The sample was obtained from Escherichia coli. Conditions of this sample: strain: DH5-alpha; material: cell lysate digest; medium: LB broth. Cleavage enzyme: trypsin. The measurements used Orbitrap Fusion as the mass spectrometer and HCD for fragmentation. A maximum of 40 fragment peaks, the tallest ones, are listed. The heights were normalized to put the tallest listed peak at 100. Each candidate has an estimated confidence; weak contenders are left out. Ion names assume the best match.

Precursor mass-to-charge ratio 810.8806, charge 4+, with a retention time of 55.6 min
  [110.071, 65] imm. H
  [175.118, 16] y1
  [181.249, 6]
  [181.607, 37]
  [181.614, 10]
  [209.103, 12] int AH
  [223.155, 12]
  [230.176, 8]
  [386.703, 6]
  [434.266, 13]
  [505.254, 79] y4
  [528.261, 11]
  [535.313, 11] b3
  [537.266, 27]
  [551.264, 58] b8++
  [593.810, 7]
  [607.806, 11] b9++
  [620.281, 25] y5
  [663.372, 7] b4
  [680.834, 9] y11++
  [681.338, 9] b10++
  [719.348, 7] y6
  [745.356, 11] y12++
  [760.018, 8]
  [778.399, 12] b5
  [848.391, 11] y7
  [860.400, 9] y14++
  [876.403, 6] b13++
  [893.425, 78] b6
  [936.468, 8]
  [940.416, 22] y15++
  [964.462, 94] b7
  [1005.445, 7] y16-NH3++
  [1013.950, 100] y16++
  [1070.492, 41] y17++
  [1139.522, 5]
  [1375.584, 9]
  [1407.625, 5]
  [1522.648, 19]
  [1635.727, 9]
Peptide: [TMT6plex]-GFTQDDAHIFC[Carbamidomethyl]TEEQIRDEVN[Deamidated]GC[Carbamidomethyl]IR
Confidence: confident
Alternative assignments: none in contention
Molecular formula: C133[13C]4H211N38[15N]O48S2
Error: +3.6 ppm
Backbone bonds with an ion: 16 of 24
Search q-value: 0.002
Protein: Threonine--tRNA ligase (thrS, Q8XE27)
Protein's organism: Escherichia coli
Neutral mass: 3239.493 Da
Order taken from the database: G1-T3, T12-E13, Q15-D18, G22-I24